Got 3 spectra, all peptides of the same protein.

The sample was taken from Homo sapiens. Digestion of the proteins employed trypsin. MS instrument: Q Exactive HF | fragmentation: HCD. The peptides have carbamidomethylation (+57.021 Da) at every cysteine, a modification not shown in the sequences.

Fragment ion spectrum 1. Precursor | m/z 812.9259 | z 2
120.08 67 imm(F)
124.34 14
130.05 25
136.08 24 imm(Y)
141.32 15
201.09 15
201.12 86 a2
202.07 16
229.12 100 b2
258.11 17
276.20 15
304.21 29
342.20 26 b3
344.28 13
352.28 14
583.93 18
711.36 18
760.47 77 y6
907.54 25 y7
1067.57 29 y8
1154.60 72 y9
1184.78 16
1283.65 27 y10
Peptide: DLLESCFPYVLLR, very high

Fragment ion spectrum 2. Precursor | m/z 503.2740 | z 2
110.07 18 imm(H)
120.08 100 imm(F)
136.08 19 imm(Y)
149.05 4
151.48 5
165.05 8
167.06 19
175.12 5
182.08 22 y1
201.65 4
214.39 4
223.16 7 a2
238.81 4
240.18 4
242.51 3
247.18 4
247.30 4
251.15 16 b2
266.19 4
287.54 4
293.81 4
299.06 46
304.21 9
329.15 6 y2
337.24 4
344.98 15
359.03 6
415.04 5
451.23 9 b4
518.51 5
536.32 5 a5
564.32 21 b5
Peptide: HIAELIFY, very high

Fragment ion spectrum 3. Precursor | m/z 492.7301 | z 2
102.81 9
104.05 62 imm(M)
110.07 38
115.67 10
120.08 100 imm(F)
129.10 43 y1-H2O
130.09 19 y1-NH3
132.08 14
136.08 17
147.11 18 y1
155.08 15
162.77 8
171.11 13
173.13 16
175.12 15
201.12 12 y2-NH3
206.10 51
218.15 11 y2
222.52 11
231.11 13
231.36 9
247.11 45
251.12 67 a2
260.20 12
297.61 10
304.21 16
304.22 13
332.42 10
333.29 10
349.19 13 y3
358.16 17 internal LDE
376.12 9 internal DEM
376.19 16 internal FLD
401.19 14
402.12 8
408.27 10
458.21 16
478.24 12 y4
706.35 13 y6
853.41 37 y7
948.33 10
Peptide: MFLDEMAK, very high

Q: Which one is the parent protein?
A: Nck-associated protein 1 (NCKAP1, Q9Y2A7).

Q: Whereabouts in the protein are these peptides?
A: HIAELIFY (404-411), MFLDEMAK (601-608), DLLESCFPYVLLR (1101-1113).

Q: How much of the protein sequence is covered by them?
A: Of the 1128 residues in the protein, the peptides cover 29, or 3%.